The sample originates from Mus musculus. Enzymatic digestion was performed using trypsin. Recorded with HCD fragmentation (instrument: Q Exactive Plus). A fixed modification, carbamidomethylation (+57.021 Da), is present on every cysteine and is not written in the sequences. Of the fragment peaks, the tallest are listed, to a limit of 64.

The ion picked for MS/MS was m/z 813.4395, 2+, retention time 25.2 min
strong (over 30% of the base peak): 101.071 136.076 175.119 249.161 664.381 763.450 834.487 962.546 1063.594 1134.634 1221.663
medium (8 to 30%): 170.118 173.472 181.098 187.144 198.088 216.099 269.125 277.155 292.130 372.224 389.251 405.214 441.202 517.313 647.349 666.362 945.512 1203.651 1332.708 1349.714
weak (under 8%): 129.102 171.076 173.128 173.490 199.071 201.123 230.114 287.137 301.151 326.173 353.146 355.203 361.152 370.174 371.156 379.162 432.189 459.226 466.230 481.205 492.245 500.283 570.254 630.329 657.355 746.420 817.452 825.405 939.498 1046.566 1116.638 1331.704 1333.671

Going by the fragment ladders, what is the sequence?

Precursor m/z = 813.4395, charge = 2+, neutral mass = 1624.864 Da.

y ladder from the C-terminus, baseline water + proton = 19.018:
y1 175.119: +156.101 = R
y 389.251: +214.132 = tentatively L/I + T, order unknown
y 517.313: +128.062 = Q
y 664.381: +147.068 = F
y 763.450: +99.069 = V
y 834.487: +71.037 = A
y 962.546: +128.059 = Q
y 1063.594: +101.048 = T
y 1134.634: +71.040 = A
y 1221.663: +87.029 = S
y 1349.714: +128.051 = Q
Subtract the last y ion from the whole peptide (MH+): 276.16 = tentatively L/I + Y, order unknown

b ions: N-terminus first, starting mass one proton (1.007):
b2 277.155: +276.148 = tentatively L/I + Y, order unknown
b3 405.214: +128.059 = Q
b4 492.245: +87.031 = S

Together the steps give <276.148>QSATQAVFQ<214.132>R, with each open stretch written as its mass.

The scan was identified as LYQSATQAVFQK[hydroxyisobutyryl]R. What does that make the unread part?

- LY: calculated 276.147, observed 276.148
- K[hydroxyisobutyryl]: calculated 214.132, observed 214.132
Peptide mass: 1624.857 Da (calculated).

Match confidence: 0.90
Peaks accounted for: 101.071 [imm(Q)], 136.076 [imm(Y)], 175.119 [y1], 198.088 [internal QS-H2O], 216.099 [internal QS], 230.114 [internal TQ], 249.161 [a2], 269.125 [internal QSA-H2O], 277.155 [b2], 287.137 [internal QSA], 292.130 [internal YQ], 301.151 [internal ATQ], 361.152 [internal YQS-H2O], 372.224 [y2-NH3], 379.162 [internal YQS], 389.251 [y2], 405.214 [b3], 492.245 [b4], 500.283 [y3-NH3], 517.313 [y3], 647.349 [y4-NH3], 664.381 [y4], 666.362 [y11-H2O^2], 746.420 [y5-NH3], 763.450 [y5], 817.452 [y6-NH3], 834.487 [y6], 945.512 [y7-NH3], 962.546 [y7], 1046.566 [y8-NH3], 1063.594 [y8], 1134.634 [y9], 1203.651 [y10-H2O], 1221.663 [y10], 1331.704 [y11-H2O], 1332.708 [y11-NH3], 1349.714 [y11]